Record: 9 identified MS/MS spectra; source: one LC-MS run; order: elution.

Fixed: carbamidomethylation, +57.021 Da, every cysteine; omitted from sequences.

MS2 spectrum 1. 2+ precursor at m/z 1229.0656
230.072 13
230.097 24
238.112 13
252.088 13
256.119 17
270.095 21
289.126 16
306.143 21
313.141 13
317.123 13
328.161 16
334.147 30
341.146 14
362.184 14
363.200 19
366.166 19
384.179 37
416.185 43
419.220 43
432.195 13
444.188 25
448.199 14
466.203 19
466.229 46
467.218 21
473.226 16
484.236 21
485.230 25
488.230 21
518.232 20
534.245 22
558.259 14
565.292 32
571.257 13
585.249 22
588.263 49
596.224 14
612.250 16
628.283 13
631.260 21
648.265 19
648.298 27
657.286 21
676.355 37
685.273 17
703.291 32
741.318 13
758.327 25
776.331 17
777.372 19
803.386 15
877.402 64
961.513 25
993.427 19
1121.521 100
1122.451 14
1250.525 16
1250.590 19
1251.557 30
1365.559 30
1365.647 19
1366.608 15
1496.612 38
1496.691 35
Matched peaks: 419.220: y4, 534.245: y5, 648.298: y6, 877.402: y8, 1121.521: y10, 1496.612: y13, 961.513: b8, 631.260: y6-NH3, 571.257: b5-NH3
Peptide call: ATTQWFILMDEPFTQNDGSQK
Assignment confidence: probable
Mods: none; Molecular formula: C109H161N27O36S; Calculated mass: 2456.1318 Da; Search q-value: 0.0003

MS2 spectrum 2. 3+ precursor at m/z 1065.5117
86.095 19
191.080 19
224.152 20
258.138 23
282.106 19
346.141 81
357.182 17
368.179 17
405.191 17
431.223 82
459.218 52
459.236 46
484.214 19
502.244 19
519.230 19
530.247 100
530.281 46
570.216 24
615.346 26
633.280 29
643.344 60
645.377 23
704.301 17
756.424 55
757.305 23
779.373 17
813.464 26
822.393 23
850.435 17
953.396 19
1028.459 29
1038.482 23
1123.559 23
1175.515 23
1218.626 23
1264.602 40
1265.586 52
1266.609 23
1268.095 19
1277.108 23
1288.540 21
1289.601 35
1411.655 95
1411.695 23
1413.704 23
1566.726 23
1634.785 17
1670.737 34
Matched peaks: 405.191: y3, 850.435: y7, 1264.602: y11, 1411.655: y12, 459.236: b4, 530.281: b5, 643.344: b6, 813.464: b8, 1411.695: b14, 1038.482: y19-NH3 2+, 1268.095: y24-NH3 2+, 191.080: b2-H2O, 1566.726: b16-NH3, 86.095: L/I immonium
Peptide call: (pyro)-QPHLAILGMGTDGHTASLFPETSAFLNEEK
Assignment confidence: probable
Mods: cyclisation to pyroglutamate on the N-terminus; Molecular formula: C142H216N36O46S; Calculated mass: 3193.5390 Da; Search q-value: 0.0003

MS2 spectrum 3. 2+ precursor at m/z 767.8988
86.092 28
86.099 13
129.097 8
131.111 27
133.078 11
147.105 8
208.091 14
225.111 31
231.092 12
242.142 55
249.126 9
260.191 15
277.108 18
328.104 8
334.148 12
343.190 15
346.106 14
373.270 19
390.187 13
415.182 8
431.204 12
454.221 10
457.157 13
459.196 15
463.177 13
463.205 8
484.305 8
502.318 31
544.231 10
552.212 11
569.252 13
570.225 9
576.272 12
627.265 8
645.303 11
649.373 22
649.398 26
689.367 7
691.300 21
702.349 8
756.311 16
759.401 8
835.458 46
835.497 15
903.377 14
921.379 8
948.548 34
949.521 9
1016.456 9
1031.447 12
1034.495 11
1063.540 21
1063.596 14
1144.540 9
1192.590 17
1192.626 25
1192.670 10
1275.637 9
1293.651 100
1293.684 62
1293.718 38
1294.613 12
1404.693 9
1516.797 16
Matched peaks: 502.318: y4, 649.398: y5, 835.458: y6, 948.548: y7, 1063.596: y8, 1192.626: y9, 1293.684: y10, 1275.637: b10, 484.305: y4-H2O, 1404.693: y11-NH3, 454.221: b4-H2O, 569.252: b5-H2O, 1016.456: b8-NH3, 1144.540: b9-H2O, 759.401: parent-NH3 2+, 86.099: L/I immonium
Peptide call: LQTEDLWFEILK
Assignment confidence: confident
Mods: none; Molecular formula: C73H111N15O21; Calculated mass: 1533.8079 Da; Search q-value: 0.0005

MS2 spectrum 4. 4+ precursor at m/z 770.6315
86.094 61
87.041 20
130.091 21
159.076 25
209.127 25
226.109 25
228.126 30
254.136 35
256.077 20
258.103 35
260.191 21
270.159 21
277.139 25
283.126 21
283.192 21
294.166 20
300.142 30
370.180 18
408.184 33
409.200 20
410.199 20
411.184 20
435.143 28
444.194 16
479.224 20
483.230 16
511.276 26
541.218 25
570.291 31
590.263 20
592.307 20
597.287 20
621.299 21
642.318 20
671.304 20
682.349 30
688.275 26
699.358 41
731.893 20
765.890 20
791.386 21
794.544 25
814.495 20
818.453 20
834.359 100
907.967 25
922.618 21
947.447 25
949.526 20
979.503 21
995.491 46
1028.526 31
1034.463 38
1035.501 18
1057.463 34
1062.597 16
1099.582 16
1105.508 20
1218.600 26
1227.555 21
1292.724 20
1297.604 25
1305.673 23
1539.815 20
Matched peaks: 409.200: y3, 671.304: y5, 834.359: y6, 947.447: y7, 1034.463: y8, 1105.508: y9, 1218.600: y10, 258.103: b2, 408.184: b4-H2O, 979.503: b19-NH3 2+, 86.094: L/I immonium
Peptide call: QEPAPVVEEKPAVESGTIIASIYFDFDK
Assignment confidence: probable
Mods: none; Molecular formula: C141H215N31O46; Calculated mass: 3078.5437 Da; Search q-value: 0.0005

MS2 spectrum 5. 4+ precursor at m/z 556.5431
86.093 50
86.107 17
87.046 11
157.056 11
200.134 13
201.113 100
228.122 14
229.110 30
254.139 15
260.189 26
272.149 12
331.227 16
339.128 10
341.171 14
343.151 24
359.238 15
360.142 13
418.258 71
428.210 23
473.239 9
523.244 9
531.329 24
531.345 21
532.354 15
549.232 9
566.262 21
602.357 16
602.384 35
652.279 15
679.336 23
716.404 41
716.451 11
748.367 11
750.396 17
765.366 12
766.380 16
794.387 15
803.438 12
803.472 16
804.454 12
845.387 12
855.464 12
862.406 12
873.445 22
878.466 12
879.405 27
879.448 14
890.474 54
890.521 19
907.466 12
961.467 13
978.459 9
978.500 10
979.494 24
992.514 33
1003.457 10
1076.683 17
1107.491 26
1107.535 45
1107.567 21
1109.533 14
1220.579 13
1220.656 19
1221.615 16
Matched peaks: 418.258: y4, 531.345: y5, 602.384: y6, 803.472: y8, 794.387: b7, 907.466: b8, 978.500: b9, 1107.535: b10, 961.467: b9-NH3, 766.380: a7
Peptide call: DLNLSNHIAEILSSNAISALK
Assignment confidence: probable
Mods: none; Molecular formula: C96H163N27O33; Calculated mass: 2222.1907 Da; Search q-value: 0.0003

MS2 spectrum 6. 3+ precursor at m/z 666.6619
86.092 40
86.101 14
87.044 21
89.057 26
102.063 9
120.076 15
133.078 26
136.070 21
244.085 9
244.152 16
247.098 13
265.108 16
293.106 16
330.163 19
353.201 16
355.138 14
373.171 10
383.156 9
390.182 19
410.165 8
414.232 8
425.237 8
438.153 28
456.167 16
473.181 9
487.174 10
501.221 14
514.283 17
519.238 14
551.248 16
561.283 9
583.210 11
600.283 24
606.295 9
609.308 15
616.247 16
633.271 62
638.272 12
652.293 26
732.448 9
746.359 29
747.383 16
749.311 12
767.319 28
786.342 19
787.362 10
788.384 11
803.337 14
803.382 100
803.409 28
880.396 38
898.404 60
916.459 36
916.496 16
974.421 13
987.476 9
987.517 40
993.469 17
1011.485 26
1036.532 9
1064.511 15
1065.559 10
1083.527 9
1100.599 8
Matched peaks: 519.238: y4, 633.271: y5, 746.359: y6, 803.382: y7, 916.459: y8, 987.517: y9, 1100.599: y10, 293.106: b2, 456.167: b3, 898.404: b7, 1011.485: b8, 373.171: y3-NH3, 501.221: y4-H2O, 616.247: y5-NH3, 786.342: y7-NH3, 438.153: b3-H2O, 551.248: b4-H2O, 652.293: b5-H2O, 767.319: b6-H2O, 880.396: b7-H2O, 993.469: b8-H2O, 1064.511: b9-H2O, 330.163: int LTD, 487.174: int NENE, 86.092: L/I immonium
Peptide call: EYYLTDLIALGINENEK
Assignment confidence: probable
Mods: none; Molecular formula: C90H140N20O31; Calculated mass: 1996.9993 Da; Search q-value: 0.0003

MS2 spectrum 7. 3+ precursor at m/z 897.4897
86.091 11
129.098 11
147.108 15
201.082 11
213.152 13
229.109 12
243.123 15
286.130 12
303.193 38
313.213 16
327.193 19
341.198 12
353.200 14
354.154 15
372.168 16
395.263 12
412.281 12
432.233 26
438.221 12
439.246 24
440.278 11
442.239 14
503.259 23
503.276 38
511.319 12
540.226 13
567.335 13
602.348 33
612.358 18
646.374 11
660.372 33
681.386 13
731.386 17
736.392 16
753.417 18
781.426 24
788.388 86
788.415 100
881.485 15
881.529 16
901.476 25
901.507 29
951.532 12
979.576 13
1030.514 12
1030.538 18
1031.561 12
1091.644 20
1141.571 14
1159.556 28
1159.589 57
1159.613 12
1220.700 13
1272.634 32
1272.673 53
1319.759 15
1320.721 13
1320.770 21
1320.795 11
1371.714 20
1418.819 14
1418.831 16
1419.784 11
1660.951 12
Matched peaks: 503.276: y5, 602.348: y6, 731.386: y7, 788.415: y8, 901.507: y9, 1030.538: y10, 1159.589: y11, 1272.673: y12, 1371.714: y13, 511.319: b6, 753.417: b8, 881.529: b9, 1091.644: b11, 1220.700: b12, 1319.759: b13, 1418.831: b14, 1660.951: b16, 1141.571: y11-H2O, 736.392: b8-NH3, 442.239: int AQNK, 1320.770: b13 iso1
Peptide call: VGLGLAQNKPLEVVLEELGEVAEGVK
Assignment confidence: confident
Mods: none; Molecular formula: C120H204N30O39; Calculated mass: 2689.4902 Da; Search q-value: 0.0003

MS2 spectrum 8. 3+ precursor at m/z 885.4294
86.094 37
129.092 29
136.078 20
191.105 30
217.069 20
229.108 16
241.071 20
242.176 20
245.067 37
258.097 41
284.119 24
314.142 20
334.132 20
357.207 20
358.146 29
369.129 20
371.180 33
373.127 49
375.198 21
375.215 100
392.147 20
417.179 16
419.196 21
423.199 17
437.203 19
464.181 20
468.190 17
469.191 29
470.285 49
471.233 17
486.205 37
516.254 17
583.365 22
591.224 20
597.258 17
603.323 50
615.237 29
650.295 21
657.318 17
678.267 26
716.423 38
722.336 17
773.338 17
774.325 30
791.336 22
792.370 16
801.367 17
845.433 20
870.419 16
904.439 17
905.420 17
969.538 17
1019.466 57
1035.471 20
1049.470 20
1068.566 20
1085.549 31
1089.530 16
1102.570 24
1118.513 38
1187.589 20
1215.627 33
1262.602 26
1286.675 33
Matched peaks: 603.323: y5, 716.423: y6, 1102.570: y9, 1215.627: y10, 1286.675: y11, 678.267: b6, 904.439: b8, 1019.466: b9, 357.207: y3-H2O, 1085.549: y9-NH3, 773.338: b7-H2O, 774.325: b7-NH3, 86.094: L/I immonium, 136.078: Y immonium
Peptide call: AFDEQSLLDVSYALEQELDLKLD
Assignment confidence: probable
Mods: none; Molecular formula: C118H184N26O43; Calculated mass: 2653.3011 Da; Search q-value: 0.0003

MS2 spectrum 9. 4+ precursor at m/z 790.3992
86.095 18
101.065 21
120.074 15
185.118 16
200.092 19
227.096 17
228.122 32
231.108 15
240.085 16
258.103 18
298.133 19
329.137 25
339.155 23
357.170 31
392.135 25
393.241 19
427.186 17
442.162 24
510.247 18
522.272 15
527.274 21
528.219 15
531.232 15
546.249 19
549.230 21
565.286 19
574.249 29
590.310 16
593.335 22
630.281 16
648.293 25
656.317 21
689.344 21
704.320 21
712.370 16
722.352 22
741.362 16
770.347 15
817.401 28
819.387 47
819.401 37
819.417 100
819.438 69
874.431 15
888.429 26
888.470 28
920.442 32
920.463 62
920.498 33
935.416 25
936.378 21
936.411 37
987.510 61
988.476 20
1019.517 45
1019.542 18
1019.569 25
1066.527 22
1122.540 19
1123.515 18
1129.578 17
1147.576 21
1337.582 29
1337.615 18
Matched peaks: 393.241: y3, 593.335: y5, 722.352: y6, 819.417: y7, 920.463: y8, 1019.542: y9, 1147.576: y10, 689.344: b6, 817.401: b7, 888.429: b8, 987.510: b9, 1129.578: y10-H2O, 565.286: y10-H2O 2+, 574.249: int PEAEF, 86.095: L/I immonium
Peptide call: ALFEDIQAVIAEQLNVDAAQVTPEAEFVK
Assignment confidence: probable
Mods: none; Molecular formula: C142H224N34O47; Calculated mass: 3157.6183 Da; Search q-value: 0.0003

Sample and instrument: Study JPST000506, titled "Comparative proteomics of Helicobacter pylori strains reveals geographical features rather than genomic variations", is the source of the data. Experimental condition: organism: Helicobacter pylori. Digestion of the proteins employed trypsin.